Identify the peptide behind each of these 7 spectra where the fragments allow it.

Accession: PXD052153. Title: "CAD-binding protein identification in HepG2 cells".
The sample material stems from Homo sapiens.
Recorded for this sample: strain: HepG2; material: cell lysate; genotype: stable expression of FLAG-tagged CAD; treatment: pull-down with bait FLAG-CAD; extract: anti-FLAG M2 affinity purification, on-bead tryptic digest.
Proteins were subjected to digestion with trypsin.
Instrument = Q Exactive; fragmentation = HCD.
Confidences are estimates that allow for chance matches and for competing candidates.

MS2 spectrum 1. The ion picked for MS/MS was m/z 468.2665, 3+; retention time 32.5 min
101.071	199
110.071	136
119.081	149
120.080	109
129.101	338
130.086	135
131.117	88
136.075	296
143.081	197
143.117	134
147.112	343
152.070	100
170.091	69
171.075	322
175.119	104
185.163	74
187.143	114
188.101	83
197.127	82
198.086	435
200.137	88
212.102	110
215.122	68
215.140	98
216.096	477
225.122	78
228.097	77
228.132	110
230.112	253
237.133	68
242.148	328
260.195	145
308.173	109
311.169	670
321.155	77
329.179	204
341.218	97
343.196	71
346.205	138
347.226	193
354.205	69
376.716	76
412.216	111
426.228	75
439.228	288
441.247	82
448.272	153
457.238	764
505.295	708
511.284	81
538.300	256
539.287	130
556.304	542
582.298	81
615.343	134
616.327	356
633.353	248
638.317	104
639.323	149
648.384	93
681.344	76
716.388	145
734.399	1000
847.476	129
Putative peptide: [Carbamidomethyl]-GTIQVITQGTSLK
Match confidence: more likely than not
Could also be: none found
Identified fragments: 147.112 -> y1, 260.195 -> y2, 347.226 -> y3, 448.272 -> y4, 505.295 -> y5, 633.353 -> y6, 734.399 -> y7, 847.476 -> y8, 216.096 -> b2, 329.179 -> b3, 457.238 -> b4, 556.304 -> b5, 129.101 -> y1-H2O, 130.086 -> y1-NH3, 615.343 -> y6-H2O, 616.327 -> y6-NH3, 308.173 -> y6-H2O 2+, 716.388 -> y7-H2O, 198.086 -> b2-H2O, 311.169 -> b3-H2O, 439.228 -> b4-H2O, 538.300 -> b5-H2O, 188.101 -> a2, 200.137 -> internal QV-CO, 212.102 -> internal TQ-H2O, 228.132 -> internal QV, 230.112 -> internal TQ, 242.148 -> internal IQ, 341.218 -> internal IQV, 343.196 -> internal TIQ, 101.071 -> Imm-Q

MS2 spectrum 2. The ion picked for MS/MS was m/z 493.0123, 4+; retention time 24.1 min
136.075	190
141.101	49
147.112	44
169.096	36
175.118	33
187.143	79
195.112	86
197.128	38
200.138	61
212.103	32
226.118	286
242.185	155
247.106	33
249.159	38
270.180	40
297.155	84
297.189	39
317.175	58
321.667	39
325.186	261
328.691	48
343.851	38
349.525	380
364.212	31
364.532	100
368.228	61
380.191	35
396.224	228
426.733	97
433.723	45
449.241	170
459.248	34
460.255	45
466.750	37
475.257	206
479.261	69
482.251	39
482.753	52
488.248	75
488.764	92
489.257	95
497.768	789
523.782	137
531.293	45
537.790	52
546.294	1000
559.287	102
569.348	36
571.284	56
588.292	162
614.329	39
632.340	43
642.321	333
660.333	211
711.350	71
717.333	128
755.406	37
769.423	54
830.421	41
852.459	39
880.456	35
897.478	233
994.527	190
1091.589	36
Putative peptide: none found

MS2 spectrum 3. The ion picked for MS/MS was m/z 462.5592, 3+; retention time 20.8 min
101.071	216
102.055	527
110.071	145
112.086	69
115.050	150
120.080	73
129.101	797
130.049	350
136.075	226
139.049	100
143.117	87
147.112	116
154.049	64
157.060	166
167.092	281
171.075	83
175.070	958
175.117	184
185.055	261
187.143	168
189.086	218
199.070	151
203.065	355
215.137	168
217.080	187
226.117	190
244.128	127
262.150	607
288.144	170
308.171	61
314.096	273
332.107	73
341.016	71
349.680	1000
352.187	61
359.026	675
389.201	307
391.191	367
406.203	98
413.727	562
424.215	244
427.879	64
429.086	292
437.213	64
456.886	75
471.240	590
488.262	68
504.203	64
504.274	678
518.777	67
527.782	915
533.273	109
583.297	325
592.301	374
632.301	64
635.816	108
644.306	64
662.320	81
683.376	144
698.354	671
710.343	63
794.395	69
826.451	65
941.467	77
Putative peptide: DSELDKH[Carbamidomethyl]LESR
Match confidence: highly likely
Could also be: none found
Modifications: carbamidomethylation on H7
Elemental formula: C56H92N18O23
Calculated mass: 1384.6583 Da
Precursor error: -1.8 ppm
Backbone bonds with an ion: 10 of 10
Source protein: Protein phosphatase 1B (PPM1B, O75688)
Order not shown by the fragments: none
Identified fragments: 175.117 -> y1, 262.150 -> y2, 391.191 -> y3, 504.274 -> y4, 698.354 -> y5, 349.680 -> y5 2+, 826.451 -> y6, 413.727 -> y6 2+, 941.467 -> y7, 471.240 -> y7 2+, 527.782 -> y8 2+, 592.301 -> y9 2+, 635.816 -> y10 2+, 424.215 -> y10 3+, 203.065 -> b2, 332.107 -> b3, 244.128 -> y4-NH3 2+, 518.777 -> y8-H2O 2+, 583.297 -> y9-H2O 2+, 185.055 -> b2-H2O, 314.096 -> b3-H2O, 175.070 -> a2, 456.886 -> p-NH3 3+, 189.086 -> internal SE-CO, 199.070 -> internal SE-H2O, 217.080 -> internal SE, 308.171 -> internal H[Carbamidomethyl]L, 437.213 -> internal H[Carbamidomethyl]LE, 102.055 -> Imm-E, 110.071 -> Imm-H, 112.086 -> Imm-R-NH3

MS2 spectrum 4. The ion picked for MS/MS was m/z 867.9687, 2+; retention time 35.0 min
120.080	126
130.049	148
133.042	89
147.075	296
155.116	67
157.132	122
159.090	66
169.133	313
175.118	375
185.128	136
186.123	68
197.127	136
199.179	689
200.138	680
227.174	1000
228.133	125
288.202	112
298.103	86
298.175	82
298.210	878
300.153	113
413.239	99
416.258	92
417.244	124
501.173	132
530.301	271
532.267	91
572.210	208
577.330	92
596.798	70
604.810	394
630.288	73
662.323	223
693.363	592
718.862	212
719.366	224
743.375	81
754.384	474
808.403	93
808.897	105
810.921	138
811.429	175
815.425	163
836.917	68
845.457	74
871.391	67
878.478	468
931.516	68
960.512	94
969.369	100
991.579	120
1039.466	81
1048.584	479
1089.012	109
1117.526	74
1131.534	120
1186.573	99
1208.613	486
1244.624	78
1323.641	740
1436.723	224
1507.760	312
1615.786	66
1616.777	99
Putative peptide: ILALDC[Carbamidomethyl]GLK[Carboxymethyl]YNQIR
Match confidence: more likely than not
Could also be: none found
Identified fragments: 175.118 -> y1, 288.202 -> y2, 416.258 -> y3, 530.301 -> y4, 693.363 -> y5, 719.366 -> y11 2+, 227.174 -> b2, 298.210 -> b3, 743.375 -> b7, 199.179 -> a2, 300.153 -> internal ALD, 413.239 -> internal LALD, 133.042 -> Imm-C(cam)

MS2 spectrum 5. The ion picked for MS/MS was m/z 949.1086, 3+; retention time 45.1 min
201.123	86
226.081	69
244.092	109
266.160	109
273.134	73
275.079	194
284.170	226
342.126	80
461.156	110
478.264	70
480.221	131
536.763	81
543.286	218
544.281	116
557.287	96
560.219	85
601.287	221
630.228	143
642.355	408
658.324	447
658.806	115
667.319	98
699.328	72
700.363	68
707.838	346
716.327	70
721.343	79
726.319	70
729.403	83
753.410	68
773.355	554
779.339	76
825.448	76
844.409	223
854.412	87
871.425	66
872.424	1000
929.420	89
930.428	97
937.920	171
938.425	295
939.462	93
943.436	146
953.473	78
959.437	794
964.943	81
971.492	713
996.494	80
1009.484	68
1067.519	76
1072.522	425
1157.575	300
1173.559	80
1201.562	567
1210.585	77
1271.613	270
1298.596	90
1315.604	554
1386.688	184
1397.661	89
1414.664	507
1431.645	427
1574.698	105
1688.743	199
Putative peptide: SRLE[Carbamidomethyl]VSDDLENVC[Carbamidomethyl]NWVVDTC[Carbamidomethyl]LHK
Match confidence: less likely
Could also be: [Carbamidomethyl]-SRLEVSDDLENVC[Carbamidomethyl]NWVVDTC[Carbamidomethyl]LHK [less likely]
Identified fragments (first sequence): 284.170 -> y2, 557.287 -> y4, 658.324 -> y5, 773.355 -> y6, 872.424 -> y7, 971.492 -> y8, 1157.575 -> y9, 1271.613 -> y10, 1431.645 -> y11, 716.327 -> y11 2+, 543.286 -> b4, 642.355 -> b5, 844.409 -> b7, 959.437 -> b8, 480.221 -> b8 2+, 1072.522 -> b9, 536.763 -> b9 2+, 1201.562 -> b10, 601.287 -> b10 2+, 1315.604 -> b11, 1414.664 -> b12, 707.838 -> b12 2+, 1574.698 -> b13, 1688.743 -> b14, 937.920 -> b15 2+, 266.160 -> y2-H2O, 854.412 -> y7-H2O, 953.473 -> y8-H2O, 1298.596 -> b11-NH3, 1397.661 -> b12-NH3, 699.328 -> b12-NH3 2+, 779.339 -> b13-NH3 2+, 943.436 -> p-NH3 3+, 226.081 -> internal EN-H2O, 244.092 -> internal EN, 275.079 -> internal C[Carbamidomethyl]N, 461.156 -> internal C[Carbamidomethyl]NW, 938.425 -> b15 2+ iso1

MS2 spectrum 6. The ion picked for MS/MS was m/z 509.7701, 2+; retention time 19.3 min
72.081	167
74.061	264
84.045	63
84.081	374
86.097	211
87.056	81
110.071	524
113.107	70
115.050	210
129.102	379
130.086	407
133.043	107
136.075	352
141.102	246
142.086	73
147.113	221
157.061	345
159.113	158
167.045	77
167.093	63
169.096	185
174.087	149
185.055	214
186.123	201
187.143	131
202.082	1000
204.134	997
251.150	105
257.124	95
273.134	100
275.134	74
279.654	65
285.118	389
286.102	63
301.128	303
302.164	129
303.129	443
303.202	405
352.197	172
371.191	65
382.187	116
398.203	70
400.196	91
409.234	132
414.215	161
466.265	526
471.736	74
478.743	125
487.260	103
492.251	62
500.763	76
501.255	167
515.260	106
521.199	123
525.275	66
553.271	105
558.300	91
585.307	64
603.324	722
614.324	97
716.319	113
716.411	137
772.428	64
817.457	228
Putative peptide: no peptide assigned

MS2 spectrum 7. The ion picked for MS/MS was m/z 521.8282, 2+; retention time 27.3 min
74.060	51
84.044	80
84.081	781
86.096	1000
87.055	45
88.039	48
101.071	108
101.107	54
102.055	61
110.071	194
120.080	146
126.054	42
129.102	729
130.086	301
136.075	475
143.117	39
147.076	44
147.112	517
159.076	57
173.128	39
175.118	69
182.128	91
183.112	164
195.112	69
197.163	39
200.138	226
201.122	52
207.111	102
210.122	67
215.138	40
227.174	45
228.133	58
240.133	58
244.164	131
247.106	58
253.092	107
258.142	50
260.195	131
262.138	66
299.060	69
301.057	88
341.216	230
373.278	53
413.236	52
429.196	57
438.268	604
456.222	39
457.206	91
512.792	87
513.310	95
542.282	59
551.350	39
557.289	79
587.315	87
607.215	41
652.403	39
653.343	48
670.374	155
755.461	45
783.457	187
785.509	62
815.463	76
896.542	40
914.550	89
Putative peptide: KEE[Carbamidomethyl]ILLIK
Match confidence: more likely than not
Could also be: none found
Identified fragments: 147.112 -> y1, 260.195 -> y2, 373.278 -> y3, 785.509 -> y6, 914.550 -> y7, 258.142 -> b2, 557.289 -> b4, 670.374 -> b5, 783.457 -> b6, 896.542 -> b7, 129.102 -> y1-H2O, 130.086 -> y1-NH3, 240.133 -> b2-H2O, 653.343 -> b5-NH3, 101.107 -> a1, 755.461 -> a6, 513.310 -> p-NH3 2+, 413.236 -> internal E[Carbamidomethyl]IL, 429.196 -> internal EE[Carbamidomethyl]I, 542.282 -> internal EE[Carbamidomethyl]IL, 84.044 -> Imm-E-H2O, 84.081 -> Imm-K-NH3, 86.096 -> Imm-L/I, 102.055 -> Imm-E